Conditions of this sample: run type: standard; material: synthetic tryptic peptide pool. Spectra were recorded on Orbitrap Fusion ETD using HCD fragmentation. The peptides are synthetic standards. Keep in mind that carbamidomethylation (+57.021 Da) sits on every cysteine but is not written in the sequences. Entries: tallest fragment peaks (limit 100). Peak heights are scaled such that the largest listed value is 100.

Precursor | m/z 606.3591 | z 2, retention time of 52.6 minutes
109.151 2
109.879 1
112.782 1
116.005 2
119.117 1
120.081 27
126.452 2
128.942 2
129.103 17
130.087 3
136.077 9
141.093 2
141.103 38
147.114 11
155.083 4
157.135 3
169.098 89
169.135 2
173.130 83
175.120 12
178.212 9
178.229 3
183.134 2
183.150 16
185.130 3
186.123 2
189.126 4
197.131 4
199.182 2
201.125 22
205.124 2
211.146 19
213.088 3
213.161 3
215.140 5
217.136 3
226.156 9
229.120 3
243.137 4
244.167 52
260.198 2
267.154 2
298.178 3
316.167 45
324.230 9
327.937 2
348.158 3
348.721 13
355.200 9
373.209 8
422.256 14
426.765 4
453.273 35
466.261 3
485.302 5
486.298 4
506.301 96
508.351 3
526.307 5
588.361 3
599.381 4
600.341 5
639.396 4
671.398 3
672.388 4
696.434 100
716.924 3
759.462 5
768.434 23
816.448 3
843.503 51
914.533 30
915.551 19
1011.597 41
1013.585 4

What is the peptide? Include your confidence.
{"SLPAFPLLEPK": "99%"}

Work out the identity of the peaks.
120.081 F immonium, 129.103 y1-H2O, 130.087 y1-NH3, 141.103 internal PA-CO, 147.114 y1, 169.098 internal PA, 173.130 a2, 183.150 internal LP-CO, 201.125 b2, 211.146 internal LP, 215.140 internal LE-CO, 226.156 y2-H2O, 243.137 internal LE, 244.167 y2, 298.178 b3, 316.167 internal PAF, 324.230 internal PLL, 348.721 y6(2+), 355.200 y3-H2O, 373.209 y3, 422.256 y7(2+), 453.273 internal PLLE, 486.298 y4, 506.301 y9(2+), 526.307 internal PAFPL, 599.381 y5, 639.396 internal PAFPLL, 696.434 y6, 843.503 y7, 914.533 y8, 915.551 y8 M+1, 1011.597 y9